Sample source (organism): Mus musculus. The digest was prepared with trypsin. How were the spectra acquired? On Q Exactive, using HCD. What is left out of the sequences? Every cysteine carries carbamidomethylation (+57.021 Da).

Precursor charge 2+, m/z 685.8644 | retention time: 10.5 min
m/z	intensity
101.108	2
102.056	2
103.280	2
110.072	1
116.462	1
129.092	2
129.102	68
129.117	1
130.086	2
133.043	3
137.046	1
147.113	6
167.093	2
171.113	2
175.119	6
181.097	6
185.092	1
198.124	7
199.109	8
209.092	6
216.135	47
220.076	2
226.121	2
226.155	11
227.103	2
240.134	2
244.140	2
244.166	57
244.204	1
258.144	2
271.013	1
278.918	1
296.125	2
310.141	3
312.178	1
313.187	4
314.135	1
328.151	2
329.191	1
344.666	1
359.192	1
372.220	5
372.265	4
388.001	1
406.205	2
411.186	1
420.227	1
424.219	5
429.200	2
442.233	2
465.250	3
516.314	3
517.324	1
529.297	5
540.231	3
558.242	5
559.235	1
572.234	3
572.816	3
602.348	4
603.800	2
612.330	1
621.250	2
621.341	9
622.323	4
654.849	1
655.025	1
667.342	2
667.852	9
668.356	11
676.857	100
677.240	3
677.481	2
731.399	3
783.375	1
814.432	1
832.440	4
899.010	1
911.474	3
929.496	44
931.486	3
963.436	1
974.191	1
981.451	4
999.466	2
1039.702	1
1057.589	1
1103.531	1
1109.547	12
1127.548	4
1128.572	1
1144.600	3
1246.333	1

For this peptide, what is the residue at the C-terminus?
K = lysine.

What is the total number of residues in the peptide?
Number of residues: 12.

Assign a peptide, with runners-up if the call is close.
EPSKPTETEKPK [0.99]

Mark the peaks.
147.113 (y1); 244.166 (y2); 372.265 (y3); 602.348 (y5); 731.399 (y6); 832.440 (y7); 929.496 (y8); 465.250 (y8^2+); 1057.589 (y9); 529.297 (y9^2+); 572.816 (y10^2+); 621.341 (y11^2+); 227.103 (b2); 314.135 (b3); 442.233 (b4); 999.466 (b9); 1127.548 (b10); 129.102 (y1-H2O); 130.086 (y1-NH3); 226.155 (y2-H2O); 814.432 (y7-H2O); 911.474 (y8-H2O); 612.330 (y11-H2O^2+); 209.092 (b2-H2O); 296.125 (b3-H2O); 424.219 (b4-H2O); 622.323 (b6-H2O); 981.451 (b9-H2O); 1109.547 (b10-H2O); 603.800 (b11-H2O^2+); 102.056 (a1); 199.109 (a2); 676.857 (parent-H2O^2+); 185.092 (internal PS); 198.124 (internal SK-H2O); 216.135 (internal SK); 240.134 (internal EK-H2O); 258.144 (internal EK); 310.141 (internal PTE-H2O); 313.187 (internal PSK); 328.151 (internal PTE); 359.192 (internal TEK); 429.200 (internal PTET); 558.242 (internal PTETE); 101.108 (K immonium)

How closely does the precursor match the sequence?
Calculated m/z 685.8617 implies an error of +3.9 ppm.

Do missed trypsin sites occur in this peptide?
The peptide contains none.